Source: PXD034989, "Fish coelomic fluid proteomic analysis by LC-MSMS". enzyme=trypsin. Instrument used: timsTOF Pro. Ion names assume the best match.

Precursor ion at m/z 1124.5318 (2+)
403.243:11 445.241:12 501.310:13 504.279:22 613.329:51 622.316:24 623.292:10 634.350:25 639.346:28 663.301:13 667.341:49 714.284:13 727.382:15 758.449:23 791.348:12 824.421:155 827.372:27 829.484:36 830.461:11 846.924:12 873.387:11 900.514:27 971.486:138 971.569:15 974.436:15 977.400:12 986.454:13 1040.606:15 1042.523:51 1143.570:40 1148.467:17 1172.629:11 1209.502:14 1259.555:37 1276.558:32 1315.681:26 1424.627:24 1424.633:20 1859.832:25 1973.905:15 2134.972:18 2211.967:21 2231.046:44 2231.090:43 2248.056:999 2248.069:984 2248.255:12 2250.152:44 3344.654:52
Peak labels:
- 445.241: y4
- 504.279: b4
- 613.329: y6
- 639.346: a5
- 667.341: b5
- 727.382: y7
- 791.348: y14 2+
- 824.421: y8
- 827.372: b6
- 971.486: y9
- 974.436: b7
- 986.454: y17 2+
- 1042.523: y10
- 1143.570: y11
- 1259.555: b10-H2O
- 1424.633: b11
- 2134.972: y18
- 2248.056: p
Candidate: IYINYC[Carbamidomethyl]FMTAFPNPASNPK (prob. 0.99)
Precursor error: -0.1 ppm; Bonds covered: 13 of 18; Neutral mass: 2247.049 Da; Order taken from the database: I3-N4, P14-A15, S16-K19
Probable second peptide in the scan: AFLEVNEEGSEAAAASAVVAVGR (2+, m/z 1124.06): y5 501.310, y8 758.449, y9 829.484, b12 1276.558, y15 1315.681